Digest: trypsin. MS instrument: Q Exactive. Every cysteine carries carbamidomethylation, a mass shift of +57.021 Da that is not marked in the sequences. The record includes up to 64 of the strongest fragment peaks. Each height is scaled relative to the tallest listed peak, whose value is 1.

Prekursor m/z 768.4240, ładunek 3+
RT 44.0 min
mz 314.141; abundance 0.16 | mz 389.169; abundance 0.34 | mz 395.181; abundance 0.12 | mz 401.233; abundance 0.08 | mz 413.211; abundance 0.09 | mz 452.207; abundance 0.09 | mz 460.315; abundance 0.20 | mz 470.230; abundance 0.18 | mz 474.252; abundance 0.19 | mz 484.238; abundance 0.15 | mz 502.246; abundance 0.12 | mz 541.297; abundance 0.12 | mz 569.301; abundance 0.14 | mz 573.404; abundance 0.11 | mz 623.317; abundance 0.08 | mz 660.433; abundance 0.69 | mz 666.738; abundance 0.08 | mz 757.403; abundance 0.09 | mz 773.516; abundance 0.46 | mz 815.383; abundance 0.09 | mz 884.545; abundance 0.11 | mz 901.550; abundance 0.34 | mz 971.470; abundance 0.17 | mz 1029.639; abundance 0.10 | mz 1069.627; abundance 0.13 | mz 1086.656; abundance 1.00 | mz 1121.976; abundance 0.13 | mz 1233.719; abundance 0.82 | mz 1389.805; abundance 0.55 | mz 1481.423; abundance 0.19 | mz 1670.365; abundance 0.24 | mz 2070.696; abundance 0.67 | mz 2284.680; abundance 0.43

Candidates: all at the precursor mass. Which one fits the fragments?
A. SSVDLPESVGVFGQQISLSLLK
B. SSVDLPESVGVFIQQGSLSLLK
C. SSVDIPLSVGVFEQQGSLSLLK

A fits best.

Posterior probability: 99%
Annotated peaks:
mz,ion
389.169,b4+
460.315,y4+
470.230,int PESVG
484.238,b5-H2O+
502.246,b5+
573.404,y5+
660.433,y6+
773.516,y7+
815.383,b8+
884.545,y8-NH3+
971.470,b10+
1029.639,y9+
1069.627,y10-NH3+
1086.656,y10+
1233.719,y11+
1389.805,y13+